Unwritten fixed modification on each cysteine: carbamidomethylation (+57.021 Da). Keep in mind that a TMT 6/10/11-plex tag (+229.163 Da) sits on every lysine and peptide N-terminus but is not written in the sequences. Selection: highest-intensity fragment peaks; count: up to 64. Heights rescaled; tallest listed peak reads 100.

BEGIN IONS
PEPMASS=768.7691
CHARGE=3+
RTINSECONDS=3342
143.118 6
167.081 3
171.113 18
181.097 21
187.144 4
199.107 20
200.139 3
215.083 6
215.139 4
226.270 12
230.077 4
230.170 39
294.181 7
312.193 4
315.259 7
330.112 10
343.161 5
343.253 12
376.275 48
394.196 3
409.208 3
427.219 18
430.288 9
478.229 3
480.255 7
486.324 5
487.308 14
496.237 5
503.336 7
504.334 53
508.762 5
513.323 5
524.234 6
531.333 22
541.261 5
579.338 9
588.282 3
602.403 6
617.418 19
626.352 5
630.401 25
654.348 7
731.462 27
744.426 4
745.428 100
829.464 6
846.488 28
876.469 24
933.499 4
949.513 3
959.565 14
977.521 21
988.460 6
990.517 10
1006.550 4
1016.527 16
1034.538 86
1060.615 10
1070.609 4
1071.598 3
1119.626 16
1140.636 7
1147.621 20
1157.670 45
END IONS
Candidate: LSTVDMTGIPTLDNLQK
P(correct): 99%
Calculated mass: 2303.2812 Da | Error: +1.8 ppm | Intensity explained: 88% | Backbone bonds with an ion: 16 of 16 | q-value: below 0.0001 | Measured neutral mass: 2303.285 Da | Order not shown by the fragments: none
Assigned peaks: 376.275 = y1; 504.334 = y2; 617.418 = y3; 731.462 = y4; 846.488 = y5; 959.565 = y6; 1060.615 = y7; 1157.670 = y8; 579.338 = y8^2; 343.253 = b1; 430.288 = b2; 531.333 = b3; 630.401 = b4; 745.428 = b5; 876.469 = b6; 977.521 = b7; 1034.538 = b8; 1147.621 = b9; 486.324 = y2-18; 487.308 = y2-17; 829.464 = y5-17; 1140.636 = y8-17; 513.323 = b3-18; 1016.527 = b8-18; 315.259 = a1; 503.336 = a3; 602.403 = a4; 1119.626 = a9; 143.118 = internal-GI-28; 171.113 = internal-GI; 181.097 = internal-PT-18; 187.144 = internal-TL-28; 199.107 = internal-PT; 215.139 = internal-TL; 230.077 = internal-DN; 294.181 = internal-IPT-18; 312.193 = internal-IPT; 343.161 = internal-LDN; 427.219 = internal-PTLD; 541.261 = internal-PTLDN; 654.348 = internal-PTLDNL; 230.170 = intact tag

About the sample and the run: Species: Homo sapiens. Experimental condition: strain: SaOS-2; material: osteosarcoma cells; tmt mix: MST4 overexpression and empty vector control, three replicates each. Proteins were digested with trypsin. Setup: Orbitrap Fusion, HCD.